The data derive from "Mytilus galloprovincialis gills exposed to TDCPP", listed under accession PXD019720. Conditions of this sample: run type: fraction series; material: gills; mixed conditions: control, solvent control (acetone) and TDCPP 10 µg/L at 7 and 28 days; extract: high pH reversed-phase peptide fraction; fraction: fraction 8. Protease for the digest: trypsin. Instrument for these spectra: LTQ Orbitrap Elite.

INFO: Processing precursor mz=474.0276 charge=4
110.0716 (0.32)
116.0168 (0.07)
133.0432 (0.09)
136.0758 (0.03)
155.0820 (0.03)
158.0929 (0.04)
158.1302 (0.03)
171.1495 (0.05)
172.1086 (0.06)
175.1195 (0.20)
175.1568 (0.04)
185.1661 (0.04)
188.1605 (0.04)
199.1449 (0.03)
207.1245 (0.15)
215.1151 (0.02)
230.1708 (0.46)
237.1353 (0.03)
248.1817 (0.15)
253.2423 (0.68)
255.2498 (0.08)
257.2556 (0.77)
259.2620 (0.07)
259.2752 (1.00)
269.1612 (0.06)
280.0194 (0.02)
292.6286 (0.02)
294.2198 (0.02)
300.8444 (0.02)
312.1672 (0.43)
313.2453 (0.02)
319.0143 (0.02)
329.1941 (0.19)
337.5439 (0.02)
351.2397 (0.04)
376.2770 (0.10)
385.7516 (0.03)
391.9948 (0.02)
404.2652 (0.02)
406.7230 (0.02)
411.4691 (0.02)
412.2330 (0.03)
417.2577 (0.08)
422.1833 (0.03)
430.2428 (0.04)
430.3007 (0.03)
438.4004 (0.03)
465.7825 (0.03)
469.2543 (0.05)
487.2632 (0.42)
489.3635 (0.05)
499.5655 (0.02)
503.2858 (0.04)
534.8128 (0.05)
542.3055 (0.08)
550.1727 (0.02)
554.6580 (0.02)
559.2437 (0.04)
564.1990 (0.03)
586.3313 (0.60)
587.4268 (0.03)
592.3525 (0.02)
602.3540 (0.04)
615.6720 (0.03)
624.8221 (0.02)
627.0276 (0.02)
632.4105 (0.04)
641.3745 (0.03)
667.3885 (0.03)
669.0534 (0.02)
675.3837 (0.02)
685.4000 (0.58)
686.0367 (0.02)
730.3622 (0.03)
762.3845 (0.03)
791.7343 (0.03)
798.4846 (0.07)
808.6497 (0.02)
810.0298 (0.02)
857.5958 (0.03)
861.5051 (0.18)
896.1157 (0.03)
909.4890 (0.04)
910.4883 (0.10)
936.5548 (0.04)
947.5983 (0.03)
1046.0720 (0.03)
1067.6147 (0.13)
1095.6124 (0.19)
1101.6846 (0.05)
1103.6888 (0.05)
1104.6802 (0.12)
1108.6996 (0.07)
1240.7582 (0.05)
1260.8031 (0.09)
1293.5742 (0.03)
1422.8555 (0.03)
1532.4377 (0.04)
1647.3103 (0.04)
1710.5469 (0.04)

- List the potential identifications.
  1) [+229.1629]-K[+229.1629]NC[+57.0215]PHIVVGTPGR - near certain, 99%

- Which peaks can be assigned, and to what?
  110.07: imm H
133.04: imm C(cam)
158.09: y_1-NH3
175.12: y_1
215.12: y_2-NH3
230.17: intact tag
294.22: b_1++
312.17: y_3-NH3
329.19: y_3
351.24: b_2++
412.23: y_4-H2O
430.24: y_4
469.25: y_5-H2O
487.26: y_5
554.66: b_11+++
586.33: y_6
587.43: b_1
667.39: y_7-H2O
685.40: y_7
798.48: y_8
861.51: b_3
1067.61: a_5
1095.61: b_5

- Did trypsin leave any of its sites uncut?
  1 left uncut: after K1.

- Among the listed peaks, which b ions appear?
  b1, b2, b3, b5 and b11.